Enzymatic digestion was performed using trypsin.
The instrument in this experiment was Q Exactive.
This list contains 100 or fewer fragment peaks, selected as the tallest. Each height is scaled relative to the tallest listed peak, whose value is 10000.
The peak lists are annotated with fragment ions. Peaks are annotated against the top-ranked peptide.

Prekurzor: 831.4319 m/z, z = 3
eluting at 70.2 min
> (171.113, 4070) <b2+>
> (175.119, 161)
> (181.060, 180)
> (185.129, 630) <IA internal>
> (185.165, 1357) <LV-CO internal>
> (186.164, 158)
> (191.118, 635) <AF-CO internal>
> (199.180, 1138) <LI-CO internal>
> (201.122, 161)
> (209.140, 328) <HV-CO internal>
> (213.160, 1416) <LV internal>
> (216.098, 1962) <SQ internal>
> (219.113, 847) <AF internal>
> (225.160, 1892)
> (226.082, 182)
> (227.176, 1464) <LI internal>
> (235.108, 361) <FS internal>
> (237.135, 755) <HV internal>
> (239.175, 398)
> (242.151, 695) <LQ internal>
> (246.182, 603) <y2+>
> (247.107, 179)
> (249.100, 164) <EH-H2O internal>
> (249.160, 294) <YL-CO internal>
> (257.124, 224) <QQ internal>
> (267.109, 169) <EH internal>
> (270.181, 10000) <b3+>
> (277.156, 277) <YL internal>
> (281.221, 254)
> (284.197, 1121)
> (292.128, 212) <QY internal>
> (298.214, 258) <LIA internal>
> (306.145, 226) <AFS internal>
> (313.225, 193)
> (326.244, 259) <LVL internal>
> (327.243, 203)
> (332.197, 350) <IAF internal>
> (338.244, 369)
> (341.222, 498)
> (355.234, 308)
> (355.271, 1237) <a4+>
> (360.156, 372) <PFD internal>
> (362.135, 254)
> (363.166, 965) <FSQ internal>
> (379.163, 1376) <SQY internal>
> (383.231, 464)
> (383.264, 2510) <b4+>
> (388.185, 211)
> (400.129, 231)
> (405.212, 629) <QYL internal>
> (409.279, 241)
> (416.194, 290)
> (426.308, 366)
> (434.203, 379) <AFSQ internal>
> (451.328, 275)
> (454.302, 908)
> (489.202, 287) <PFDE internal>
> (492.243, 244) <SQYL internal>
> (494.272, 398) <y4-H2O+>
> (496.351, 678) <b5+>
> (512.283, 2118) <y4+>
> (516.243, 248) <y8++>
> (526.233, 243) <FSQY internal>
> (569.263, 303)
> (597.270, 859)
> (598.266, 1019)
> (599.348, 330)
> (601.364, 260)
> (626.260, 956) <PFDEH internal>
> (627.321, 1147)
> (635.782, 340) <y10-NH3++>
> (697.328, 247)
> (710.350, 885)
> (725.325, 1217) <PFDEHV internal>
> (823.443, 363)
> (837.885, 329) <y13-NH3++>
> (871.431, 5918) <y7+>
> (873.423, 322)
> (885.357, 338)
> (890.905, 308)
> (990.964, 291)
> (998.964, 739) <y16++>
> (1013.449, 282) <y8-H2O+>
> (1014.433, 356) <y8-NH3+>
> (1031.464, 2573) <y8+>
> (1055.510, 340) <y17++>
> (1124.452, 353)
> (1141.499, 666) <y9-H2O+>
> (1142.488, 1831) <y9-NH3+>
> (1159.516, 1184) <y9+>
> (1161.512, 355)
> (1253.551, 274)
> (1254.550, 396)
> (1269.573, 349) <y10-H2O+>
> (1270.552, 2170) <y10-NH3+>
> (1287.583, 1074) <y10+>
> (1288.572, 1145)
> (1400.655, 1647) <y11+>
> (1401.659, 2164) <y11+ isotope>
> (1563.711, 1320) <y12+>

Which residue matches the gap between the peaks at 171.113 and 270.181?
Observed difference: 99.068. Matching residue: valine (V). Residue mass: 99.068.

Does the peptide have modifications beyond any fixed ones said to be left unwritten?
Yes. Modification(s): carbamidomethylation on C14.

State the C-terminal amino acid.
Residue: lysine (K).

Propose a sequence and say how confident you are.
GLVLIAFSQYLQQC(cam)PFDEHVK, confident

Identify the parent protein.
Albumin (ALB, P02769, Bos taurus), residues 45 to 65.